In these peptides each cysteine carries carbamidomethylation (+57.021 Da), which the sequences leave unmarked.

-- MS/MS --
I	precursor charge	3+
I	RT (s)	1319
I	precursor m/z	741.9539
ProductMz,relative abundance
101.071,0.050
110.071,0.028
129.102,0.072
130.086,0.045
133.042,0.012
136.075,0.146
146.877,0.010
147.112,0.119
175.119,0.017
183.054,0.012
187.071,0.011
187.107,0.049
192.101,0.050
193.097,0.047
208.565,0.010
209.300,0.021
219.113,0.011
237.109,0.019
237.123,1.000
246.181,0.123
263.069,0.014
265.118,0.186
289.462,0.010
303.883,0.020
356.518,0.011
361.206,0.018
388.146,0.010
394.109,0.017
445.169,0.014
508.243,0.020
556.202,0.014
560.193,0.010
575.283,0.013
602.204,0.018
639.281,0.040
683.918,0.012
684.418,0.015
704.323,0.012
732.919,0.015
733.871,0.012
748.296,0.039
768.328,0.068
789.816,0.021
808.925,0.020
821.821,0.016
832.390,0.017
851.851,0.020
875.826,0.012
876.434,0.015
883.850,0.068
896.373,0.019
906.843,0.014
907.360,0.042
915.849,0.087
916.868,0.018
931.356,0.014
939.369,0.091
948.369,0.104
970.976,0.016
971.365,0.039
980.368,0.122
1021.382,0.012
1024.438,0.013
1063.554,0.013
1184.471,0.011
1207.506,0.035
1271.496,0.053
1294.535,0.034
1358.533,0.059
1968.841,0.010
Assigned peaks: y1 = 147.112; y2 = 246.181; y3 = 361.206; y4 = 508.243; y5 = 639.281; y6 = 768.328; y7 = 896.373; y8 = 1024.438; y9 = 1184.471; y10 = 1271.496; y11 = 1358.533; y12++ = 748.296; y13++ = 821.821; y15++ = 915.849; y16++ = 980.368; b2 = 265.118; y1-H2O = 129.102; y1-NH3 = 130.086; y5-CH4SO = 575.283; y6-CH4SO = 704.323; y10-CH4SO = 1207.506; y11-CH4SO = 1294.535; y13-CH4SO++ = 789.816; y15-CH4SO++ = 883.850; y15-H2O++ = 906.843; y16-CH4SO++ = 948.369; y16-H2O++ = 971.365; a2 = 237.123; int. EG = 187.071; int. M[+15.9949]D = 263.069; int. MM[+15.9949]D = 394.109; Imm-Q = 101.071; Imm-H = 110.071; Imm-C(cam) = 133.042; Imm-Y = 136.075
Candidate peptides:
* TYEGMM[+15.9949]HSSCQQEMM[+15.9949]DVK 0.75
* TYEGM[+15.9949]MHSSCQQEMM[+15.9949]DVK 0.20
Protein match: Acyl-protein thioesterase 1 (LYPLA1, O75608)
Location: 202-219
Taxon: Homo sapiens
Neutral mass: 2222.840 Da

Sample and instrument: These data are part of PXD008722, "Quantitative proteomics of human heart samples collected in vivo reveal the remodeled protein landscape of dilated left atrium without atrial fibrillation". Derived from Homo sapiens. Sample details: material: right atrium biopsy; clinical group: mitral valve regurgitation; fraction: 1. Enzyme used for proteolysis: trypsin. Instrument used: Q Exactive. Fragmentation used: HCD.